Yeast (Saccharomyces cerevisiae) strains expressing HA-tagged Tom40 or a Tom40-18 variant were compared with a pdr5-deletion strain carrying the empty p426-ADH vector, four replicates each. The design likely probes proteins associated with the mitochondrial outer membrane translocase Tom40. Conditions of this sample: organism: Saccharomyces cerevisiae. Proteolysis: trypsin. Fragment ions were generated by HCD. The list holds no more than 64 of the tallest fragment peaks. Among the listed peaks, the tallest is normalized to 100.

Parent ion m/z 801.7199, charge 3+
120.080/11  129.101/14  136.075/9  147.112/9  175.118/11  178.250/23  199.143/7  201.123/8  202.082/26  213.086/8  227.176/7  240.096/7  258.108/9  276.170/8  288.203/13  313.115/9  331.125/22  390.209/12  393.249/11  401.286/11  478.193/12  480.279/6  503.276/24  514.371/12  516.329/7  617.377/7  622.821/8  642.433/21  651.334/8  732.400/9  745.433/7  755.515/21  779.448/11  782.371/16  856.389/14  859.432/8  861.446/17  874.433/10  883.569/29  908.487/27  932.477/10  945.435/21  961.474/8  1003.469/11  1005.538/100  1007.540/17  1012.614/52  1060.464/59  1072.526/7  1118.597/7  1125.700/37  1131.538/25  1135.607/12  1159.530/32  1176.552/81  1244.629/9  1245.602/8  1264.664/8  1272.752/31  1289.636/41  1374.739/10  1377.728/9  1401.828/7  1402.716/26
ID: FKAPDESVEQLVDYMEEFVK
Match confidence: 0.99
Not ruled out: none
Modified residues: none | Molecular formula: C109H163N23O36S | Theoretical neutral mass: 2402.1352 Da | Explained intensity: 22% | Cleavages seen: 11 of 19 | Order not shown by the fragments: F1-K2, A3-V8, F18-V19
Fragment ions:
immonium F 120.08
y1-H2O 129.10
immonium Y 136.08
y1 147.11
b2 276.17
y3 393.25
y5 651.33
y6 782.37
b8 874.43
y7 945.44
b9 1003.47
y8 1060.46
b10 1131.54
y9 1159.53
b11 1244.63
Looks chimeric with: NSEFLEQLQLLLR/2 at m/z 801.95, with y1 175.12, b2 202.08, y2 288.20, b3 331.13, y3 401.29, b4 478.19, y4 514.37, y5 642.43, y6 755.52, y7 883.57, y8 1012.61, y9 1125.70